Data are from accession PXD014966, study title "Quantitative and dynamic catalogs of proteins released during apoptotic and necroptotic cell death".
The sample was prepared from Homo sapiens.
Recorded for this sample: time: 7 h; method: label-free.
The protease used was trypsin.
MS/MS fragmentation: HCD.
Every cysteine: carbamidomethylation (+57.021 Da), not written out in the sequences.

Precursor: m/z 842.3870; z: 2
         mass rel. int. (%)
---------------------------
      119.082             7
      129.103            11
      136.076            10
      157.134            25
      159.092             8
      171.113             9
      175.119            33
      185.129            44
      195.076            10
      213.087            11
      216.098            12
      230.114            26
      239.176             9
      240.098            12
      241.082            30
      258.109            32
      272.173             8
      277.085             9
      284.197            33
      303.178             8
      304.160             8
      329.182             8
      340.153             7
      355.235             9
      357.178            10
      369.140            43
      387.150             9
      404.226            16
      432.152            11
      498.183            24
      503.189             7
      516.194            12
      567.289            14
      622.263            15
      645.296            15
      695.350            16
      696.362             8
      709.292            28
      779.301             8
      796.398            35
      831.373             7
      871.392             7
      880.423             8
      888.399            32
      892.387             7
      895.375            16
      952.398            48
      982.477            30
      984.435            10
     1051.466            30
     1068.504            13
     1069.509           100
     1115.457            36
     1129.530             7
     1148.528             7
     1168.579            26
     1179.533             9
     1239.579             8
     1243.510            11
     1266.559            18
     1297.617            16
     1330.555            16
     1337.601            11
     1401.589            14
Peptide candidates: {"EEQEVSWTQYTQR": "95%"}
Modified residues: none
Calculated mass: 1682.7536 Da
Precursor mass error: +3.5 ppm
Matched intensity: 39%
Bonds covered: 10 of 12
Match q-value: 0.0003
Source protein: Rho GTPase-activating protein 4 (ARHGAP4, P98171)
Measured neutral mass: 1682.759 Da
Order taken from the database: E1-Q3
Labelled peaks:
136.076,immonium Y
159.092,immonium W
175.119,y1
241.082,b2-H2O
303.178,y2
357.178,int QEV
369.140,b3-H2O
387.150,b3
404.226,y3
498.183,b4-H2O
516.194,b4
567.289,y4
695.350,y5
796.398,y6
982.477,y7
1069.509,y8
1168.579,y9
1297.617,y10